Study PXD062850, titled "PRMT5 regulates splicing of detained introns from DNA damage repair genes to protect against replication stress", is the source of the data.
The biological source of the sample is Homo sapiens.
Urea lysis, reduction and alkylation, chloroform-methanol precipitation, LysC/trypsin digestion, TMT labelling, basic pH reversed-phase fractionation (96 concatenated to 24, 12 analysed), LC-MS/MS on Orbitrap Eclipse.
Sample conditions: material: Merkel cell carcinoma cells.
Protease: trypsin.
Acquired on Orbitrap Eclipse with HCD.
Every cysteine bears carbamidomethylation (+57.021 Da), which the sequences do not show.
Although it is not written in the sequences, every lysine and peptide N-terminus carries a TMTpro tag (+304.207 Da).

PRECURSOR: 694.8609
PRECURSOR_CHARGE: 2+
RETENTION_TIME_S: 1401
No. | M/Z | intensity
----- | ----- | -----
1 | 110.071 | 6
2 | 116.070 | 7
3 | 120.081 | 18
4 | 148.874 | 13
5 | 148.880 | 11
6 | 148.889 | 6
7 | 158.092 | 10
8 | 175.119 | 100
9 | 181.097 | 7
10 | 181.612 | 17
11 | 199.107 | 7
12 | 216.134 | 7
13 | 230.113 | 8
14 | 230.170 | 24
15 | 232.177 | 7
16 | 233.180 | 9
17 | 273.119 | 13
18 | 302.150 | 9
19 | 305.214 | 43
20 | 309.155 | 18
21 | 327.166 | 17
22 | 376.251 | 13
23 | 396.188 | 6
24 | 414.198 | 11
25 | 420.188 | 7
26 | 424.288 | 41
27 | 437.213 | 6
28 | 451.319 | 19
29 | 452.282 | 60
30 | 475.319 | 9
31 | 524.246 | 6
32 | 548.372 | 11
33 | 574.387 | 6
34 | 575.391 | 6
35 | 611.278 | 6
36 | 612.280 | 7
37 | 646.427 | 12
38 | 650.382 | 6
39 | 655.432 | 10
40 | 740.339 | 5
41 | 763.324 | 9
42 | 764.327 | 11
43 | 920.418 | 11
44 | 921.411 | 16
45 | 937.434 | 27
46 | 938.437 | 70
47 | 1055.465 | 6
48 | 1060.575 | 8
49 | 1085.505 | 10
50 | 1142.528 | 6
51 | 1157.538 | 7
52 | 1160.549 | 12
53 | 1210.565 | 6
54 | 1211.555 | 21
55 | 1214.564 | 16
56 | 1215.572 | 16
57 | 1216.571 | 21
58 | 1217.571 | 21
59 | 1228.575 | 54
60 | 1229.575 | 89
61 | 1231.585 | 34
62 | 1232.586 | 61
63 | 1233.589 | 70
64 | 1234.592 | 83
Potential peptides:
1. FPTQSSFDR (secure)
Molecular formula: C56[13C]7H94N14[15N]2O19 | Monoisotopic mass: 1387.7057 Da | Precursor error: +1.1 ppm | Cleavages seen: 6 of 8 | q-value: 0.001 | Protein: Protein TANC2 (TANC2, Q9HCD6) | Precursor neutral mass: 1387.707 Da
Annotation:
| m/z | ion |
|---|---|
| 120.081 | Imm-F |
| 158.092 | y1-NH3 |
| 175.119 | y1 |
| 273.119 | y2-NH3 |
| 305.214 | tag ion |
| 309.155 | internal-PTQ-H2O |
| 327.166 | internal-PTQ |
| 414.198 | internal-PTQS |
| 420.188 | y3-NH3 |
| 424.288 | a1 |
| 437.213 | y3 |
| 452.282 | b1 |
| 524.246 | y4 |
| 611.278 | y5 |
| 650.382 | b3 |
| 920.418 | y8-NH3 |
| 937.434 | y8 |